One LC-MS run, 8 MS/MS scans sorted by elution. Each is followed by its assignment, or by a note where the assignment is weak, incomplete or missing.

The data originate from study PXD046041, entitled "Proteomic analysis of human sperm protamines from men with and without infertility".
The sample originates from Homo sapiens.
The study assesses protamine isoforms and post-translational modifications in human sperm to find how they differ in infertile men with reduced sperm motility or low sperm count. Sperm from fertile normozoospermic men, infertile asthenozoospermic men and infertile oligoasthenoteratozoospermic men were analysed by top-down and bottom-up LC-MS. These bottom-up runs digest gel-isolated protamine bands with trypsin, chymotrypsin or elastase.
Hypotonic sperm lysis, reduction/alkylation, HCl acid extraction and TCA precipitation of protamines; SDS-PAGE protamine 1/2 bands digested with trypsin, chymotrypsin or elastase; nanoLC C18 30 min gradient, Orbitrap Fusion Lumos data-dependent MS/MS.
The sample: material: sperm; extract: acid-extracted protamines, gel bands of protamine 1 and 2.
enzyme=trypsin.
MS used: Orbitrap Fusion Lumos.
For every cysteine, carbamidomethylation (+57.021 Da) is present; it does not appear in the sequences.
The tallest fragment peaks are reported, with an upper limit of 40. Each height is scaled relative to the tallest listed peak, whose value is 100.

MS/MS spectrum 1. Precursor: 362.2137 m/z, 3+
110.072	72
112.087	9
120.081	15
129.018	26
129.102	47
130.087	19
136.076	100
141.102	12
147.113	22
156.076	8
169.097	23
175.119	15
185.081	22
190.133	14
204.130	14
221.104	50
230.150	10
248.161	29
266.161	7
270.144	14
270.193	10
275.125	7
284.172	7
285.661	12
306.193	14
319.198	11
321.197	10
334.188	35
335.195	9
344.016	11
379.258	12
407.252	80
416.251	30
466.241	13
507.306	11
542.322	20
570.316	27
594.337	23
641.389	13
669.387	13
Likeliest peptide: RLHYVPATK
Chance of being right: 0.99
Chemical formula: C50H81N15O12; Intensity explained: 68%; Bond coverage: 7 of 8
Identified fragments:
110.072,imm. H
112.087,imm. R-NH3
129.102,y1-H2O
130.087,y1-NH3
136.076,imm. Y
141.102,PA-CO internal
147.113,y1
169.097,PA internal
204.130,b3++
230.150,y2-H2O
248.161,y2
270.144,PAT internal
270.193,b2
285.661,b4++
319.198,y3
335.195,b5++
379.258,a3
407.252,b3
416.251,y4
542.322,a4
570.316,b4
641.389,a5
669.387,b5

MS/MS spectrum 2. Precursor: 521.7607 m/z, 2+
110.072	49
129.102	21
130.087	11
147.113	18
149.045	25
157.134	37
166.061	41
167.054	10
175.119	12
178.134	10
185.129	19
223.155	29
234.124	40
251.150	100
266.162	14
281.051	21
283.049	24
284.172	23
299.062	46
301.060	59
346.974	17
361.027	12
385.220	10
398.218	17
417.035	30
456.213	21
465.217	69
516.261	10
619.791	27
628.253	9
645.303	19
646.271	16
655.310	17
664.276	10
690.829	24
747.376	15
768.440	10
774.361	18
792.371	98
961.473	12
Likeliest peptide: LHFEMTHK
Chance of being right: 0.99
Chemical formula: C47H71N13O12S; Intensity explained: 49%; Bond coverage: 7 of 7
Identified fragments:
110.072,imm. H
129.102,y1-H2O
130.087,y1-NH3
147.113,y1
223.155,a2
251.150,b2
266.162,y2-H2O
284.172,y2
385.220,y3
398.218,b3
456.213,y7-H2O++
465.217,y7++
516.261,y4
645.303,y5
774.361,y6-H2O
792.371,y6

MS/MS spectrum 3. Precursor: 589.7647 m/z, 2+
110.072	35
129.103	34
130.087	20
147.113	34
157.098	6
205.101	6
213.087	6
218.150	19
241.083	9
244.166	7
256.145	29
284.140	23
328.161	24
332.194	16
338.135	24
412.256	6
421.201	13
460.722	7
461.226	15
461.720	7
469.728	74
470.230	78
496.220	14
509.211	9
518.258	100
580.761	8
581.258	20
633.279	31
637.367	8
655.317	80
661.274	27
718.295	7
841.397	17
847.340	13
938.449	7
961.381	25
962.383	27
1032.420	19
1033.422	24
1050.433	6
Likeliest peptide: [Gln->pyro-Glu]-QEPWHGENAK
Chance of being right: 0.99
Chemical formula: C52H71N15O17; Intensity explained: 91%; Bond coverage: 8 of 9
Identified fragments:
110.072,imm. H
129.103,y1-H2O
130.087,y1-NH3
147.113,y1
213.087,a2
218.150,y2
241.083,b2
256.145,PW-CO internal
284.140,PW internal
328.161,y6++
332.194,y3
338.135,b3
421.201,y7++
460.722,y8-H2O++
469.728,y8++
470.230,y8++ iso1
518.258,y5
580.761,prec-H2O++
581.258,prec-NH3++
633.279,a5
655.317,y6
661.274,b5
718.295,b6
841.397,y7
847.340,b7
938.449,y8
961.381,b8
962.383,b8 iso1
1032.420,b9
1033.422,b9 iso1

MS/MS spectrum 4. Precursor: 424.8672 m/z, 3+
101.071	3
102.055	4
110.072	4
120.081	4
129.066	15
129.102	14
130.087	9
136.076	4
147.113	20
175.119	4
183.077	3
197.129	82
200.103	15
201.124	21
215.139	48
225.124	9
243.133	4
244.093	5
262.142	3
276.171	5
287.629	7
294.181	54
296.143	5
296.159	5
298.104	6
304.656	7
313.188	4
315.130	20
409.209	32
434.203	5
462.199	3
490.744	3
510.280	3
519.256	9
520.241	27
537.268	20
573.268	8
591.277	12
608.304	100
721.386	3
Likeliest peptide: DIDGHM[Oxidation]VNLDK
Chance of being right: 0.60
Identified fragments:
110.072,imm. H
129.102,y1-H2O
130.087,y1-NH3
147.113,y1
201.124,a2
262.142,y2
Looks chimeric with: EIAQDFK, charge 2, m/z 425.72; its peaks: b2 243.133, y2 294.181, y3 409.209, y4 537.268, y5 608.304, y6 721.386

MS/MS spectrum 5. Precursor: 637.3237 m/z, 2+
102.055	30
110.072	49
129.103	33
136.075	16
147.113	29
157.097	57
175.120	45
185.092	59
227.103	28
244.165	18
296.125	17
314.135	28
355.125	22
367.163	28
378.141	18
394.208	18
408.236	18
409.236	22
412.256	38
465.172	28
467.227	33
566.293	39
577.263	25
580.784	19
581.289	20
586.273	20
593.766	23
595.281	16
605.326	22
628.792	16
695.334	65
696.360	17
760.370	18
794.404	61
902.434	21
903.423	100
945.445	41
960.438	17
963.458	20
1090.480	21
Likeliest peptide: IGETLHEM[Oxidation]LSK
Chance of being right: 0.90
Chemical formula: C54H92N14O19S; Intensity explained: 18%; Bond coverage: 3 of 10
Identified fragments:
102.055,imm. E
110.072,imm. H
129.103,y1-H2O
147.113,y1
580.784,y10++
581.289,y10++ iso1
605.326,prec-CH4SO++
760.370,y6

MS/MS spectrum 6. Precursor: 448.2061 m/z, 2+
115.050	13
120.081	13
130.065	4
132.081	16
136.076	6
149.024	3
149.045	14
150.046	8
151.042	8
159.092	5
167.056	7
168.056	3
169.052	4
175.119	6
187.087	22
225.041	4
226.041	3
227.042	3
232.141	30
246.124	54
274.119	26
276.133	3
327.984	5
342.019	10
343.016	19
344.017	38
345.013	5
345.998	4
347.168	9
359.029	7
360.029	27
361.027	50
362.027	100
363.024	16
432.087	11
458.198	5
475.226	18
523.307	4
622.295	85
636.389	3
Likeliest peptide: SWFQDGR
Chance of being right: 0.99
Chemical formula: C40H54N12O12; Intensity explained: 37%; Bond coverage: 5 of 6
Identified fragments:
120.081,imm. F
159.092,imm. W
175.119,y1
232.141,y2
246.124,a2
274.119,b2
347.168,y3
458.198,y4-NH3
475.226,y4
622.295,y5

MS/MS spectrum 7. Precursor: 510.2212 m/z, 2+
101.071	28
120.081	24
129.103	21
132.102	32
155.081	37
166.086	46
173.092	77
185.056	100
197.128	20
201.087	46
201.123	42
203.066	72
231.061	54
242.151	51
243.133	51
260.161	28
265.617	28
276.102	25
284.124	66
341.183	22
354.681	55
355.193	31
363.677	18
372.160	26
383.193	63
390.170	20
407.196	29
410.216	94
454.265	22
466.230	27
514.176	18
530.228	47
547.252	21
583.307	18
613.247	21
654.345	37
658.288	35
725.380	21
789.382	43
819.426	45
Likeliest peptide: DDPGEVM[Oxidation]QL
Chance of being right: 0.99
Chemical formula: C41H66N10O18S; Intensity explained: 44%; Bond coverage: 5 of 8
Identified fragments:
101.071,imm. Q
132.102,y1
203.066,a2
231.061,b2
242.151,y2-H2O
243.133,y2-NH3
260.161,y2
284.124,PGE internal
383.193,PGEV internal
390.170,y3-NH3
407.196,y3
514.176,b5
530.228,PGEVM[Oxidation] internal
613.247,b6
658.288,PGEVM[Oxidation]Q internal
725.380,y7-CH4SO
789.382,y7

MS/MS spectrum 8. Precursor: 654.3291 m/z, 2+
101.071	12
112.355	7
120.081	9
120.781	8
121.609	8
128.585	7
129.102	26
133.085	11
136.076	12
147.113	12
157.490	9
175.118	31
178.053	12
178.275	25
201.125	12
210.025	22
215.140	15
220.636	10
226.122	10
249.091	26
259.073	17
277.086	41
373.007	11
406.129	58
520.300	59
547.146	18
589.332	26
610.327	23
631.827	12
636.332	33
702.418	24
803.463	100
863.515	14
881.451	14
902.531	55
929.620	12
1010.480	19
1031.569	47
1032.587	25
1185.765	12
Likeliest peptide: M[Oxidation]EEVTLSEVVR
Chance of being right: 0.99
Chemical formula: C54H94N14O21S; Intensity explained: 50%; Bond coverage: 6 of 10
Identified fragments:
175.118,y1
201.125,VT internal
215.140,TL internal
249.091,a2
259.073,b2-H2O
277.086,b2
406.129,b3
589.332,y5
702.418,y6
803.463,y7
902.531,y8
1031.569,y9